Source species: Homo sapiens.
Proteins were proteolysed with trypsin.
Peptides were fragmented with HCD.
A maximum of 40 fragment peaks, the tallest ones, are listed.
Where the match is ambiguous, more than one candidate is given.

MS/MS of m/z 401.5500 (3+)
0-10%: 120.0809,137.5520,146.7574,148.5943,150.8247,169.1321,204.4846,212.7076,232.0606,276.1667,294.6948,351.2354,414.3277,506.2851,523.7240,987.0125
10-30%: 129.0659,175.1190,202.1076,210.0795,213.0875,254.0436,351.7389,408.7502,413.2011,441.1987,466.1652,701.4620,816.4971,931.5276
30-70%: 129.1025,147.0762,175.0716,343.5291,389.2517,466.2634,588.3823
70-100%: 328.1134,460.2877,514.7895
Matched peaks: 175.1190 = y1 +R, 276.1667 = y2 +T, 389.2517 = y3 +L, 460.2877 = y4 +A, 588.3823 = y5 +K, 294.6948 = y5^2, 701.4620 = y6 +L, 351.2354 = y6^2, 816.4971 = y7 +D, 408.7502 = y7^2, 931.5276 = y8 +D, 466.2634 = y8^2, 514.7895 = y9^2 +P, 343.5291 = y9^3, 175.0716 = b2 +SS, 147.0762 = a2, 213.0875 = internal-PD, 328.1134 = internal-PDD, 441.1987 = internal-PDDL
Shortlist: {"SSPDDLKALTR": "confident"}
Mods: none
Calculated mass: 1201.6303 Da
Bonds covered: 9 of 10
Source protein: Scavenger receptor class A member 5 (SCARA5, Q6ZMJ2)
Residues: 86-96
Taxon: Homo sapiens